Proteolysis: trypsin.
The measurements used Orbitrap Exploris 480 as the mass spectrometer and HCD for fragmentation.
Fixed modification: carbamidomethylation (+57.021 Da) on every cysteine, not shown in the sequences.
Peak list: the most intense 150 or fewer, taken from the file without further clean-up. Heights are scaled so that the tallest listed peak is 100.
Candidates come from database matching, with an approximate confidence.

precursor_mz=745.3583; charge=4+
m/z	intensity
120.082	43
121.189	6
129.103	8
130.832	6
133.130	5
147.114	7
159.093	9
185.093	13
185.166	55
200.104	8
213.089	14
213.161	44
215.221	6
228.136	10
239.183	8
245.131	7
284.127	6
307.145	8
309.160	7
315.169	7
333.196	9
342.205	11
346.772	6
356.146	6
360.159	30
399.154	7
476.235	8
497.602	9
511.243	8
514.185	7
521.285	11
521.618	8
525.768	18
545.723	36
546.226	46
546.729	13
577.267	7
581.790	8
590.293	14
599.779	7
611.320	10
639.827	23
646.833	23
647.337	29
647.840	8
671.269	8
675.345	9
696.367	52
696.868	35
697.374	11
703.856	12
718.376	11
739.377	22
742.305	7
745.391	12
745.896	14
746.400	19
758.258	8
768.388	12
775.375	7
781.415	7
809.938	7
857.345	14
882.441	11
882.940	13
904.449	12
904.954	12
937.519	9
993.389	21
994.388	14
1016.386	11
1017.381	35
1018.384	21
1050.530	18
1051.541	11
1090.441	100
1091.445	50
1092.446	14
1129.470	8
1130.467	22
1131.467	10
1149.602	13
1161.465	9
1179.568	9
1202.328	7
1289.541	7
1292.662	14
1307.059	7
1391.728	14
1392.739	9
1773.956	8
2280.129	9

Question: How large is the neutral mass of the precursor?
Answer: With 1.00728 as the proton mass, (m/z − 1.00728) × 4 = 2977.404 Da.

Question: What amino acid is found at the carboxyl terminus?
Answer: Lysine, written K.

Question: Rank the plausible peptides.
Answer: LVEPEEPREAAAVVAGAGAAPGEDDDEWK (0.99)

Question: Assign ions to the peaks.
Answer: 147.114 = y1 | 333.196 = y2 | 577.267 = y4 | 993.389 = y8 | 1090.441 = y9 | 545.723 = y9(2+) | 1289.541 = y12 | 213.161 = b2 | 342.205 = b3 | 611.320 = b11(2+) | 1292.662 = b12 | 646.833 = b12(2+) | 1391.728 = b13 | 696.367 = b13(2+) | 781.415 = b15(2+) | 809.938 = b16(2+) | 129.103 = y1-H2O | 185.166 = a2 | 200.104 = internal AGA | 228.136 = internal VAG | 284.127 = internal PGE | 356.146 = internal EPE | 399.154 = internal PGED | 514.185 = internal PGEDD | 159.093 = W immonium | 546.226 = y9(2+) M+1 | 546.729 = y9(2+) M+2 | 647.337 = b12(2+) M+1 | 647.840 = b12(2+) M+2 | 696.868 = b13(2+) M+1 | 697.374 = b13(2+) M+2 | 994.388 = y8 M+1 | 1091.445 = y9 M+1 | 1092.446 = y9 M+2 | 1392.739 = b13 M+1

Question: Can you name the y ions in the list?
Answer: y1, y2, y4, y8, y9 and y12.

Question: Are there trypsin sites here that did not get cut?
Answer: 1: after R8.

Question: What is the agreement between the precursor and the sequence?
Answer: The theoretical value, m/z 745.3558, yields a relative error of +3.3 ppm.

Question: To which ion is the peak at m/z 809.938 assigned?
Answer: m/z 809.938 corresponds to b16(2+), i.e. the first 16 residues (LVEPEEPREAAAVVAG), charge 2+.